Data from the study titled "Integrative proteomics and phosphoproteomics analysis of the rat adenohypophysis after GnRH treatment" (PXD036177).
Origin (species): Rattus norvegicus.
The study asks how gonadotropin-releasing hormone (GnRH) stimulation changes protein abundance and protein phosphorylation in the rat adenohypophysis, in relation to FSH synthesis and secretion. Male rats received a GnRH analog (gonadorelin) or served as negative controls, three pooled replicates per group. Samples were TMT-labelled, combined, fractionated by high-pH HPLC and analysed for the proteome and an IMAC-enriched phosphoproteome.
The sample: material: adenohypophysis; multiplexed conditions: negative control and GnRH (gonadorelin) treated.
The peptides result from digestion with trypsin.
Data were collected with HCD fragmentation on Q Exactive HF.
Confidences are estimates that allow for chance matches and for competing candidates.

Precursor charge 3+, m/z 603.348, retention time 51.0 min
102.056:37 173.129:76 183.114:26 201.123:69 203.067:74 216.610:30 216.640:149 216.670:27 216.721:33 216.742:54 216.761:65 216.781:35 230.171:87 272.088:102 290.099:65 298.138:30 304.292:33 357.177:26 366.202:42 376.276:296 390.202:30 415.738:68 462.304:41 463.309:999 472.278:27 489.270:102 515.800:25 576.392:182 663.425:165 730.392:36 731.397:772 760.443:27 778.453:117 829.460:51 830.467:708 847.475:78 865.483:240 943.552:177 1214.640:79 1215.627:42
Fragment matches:
376.276 y1 +K(tmt)
463.309 y2 +S
576.392 y3 +L
663.425 y4 +S
778.453 y5 +D
865.483 y6 +S
390.202 b1 +(tmt)-C(cam)
489.270 b2 +V
731.397 b4 +LE
830.467 b5 +V
943.552 b6 +I
760.443 y5-18
847.475 y6-18
1214.640 b9-18
173.129 internal IS-28
183.114 internal IS-18
201.123 internal IS
203.067 internal SD
272.088 internal SDS-18
290.099 internal SDS
102.056 imm E
230.171 intact tag
Assignment: (tmt)-C(cam)VLEVISDSLSK(tmt)
Match confidence: firm, 99%
Chemical formula: C73[13C]8H140N16[15N]2O25S
Calculated monoisotopic mass: 1807.0167 Da
Bond coverage: 10 of 11
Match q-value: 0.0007
Protein's organism: Rattus norvegicus
Order taken from the database: L3-E4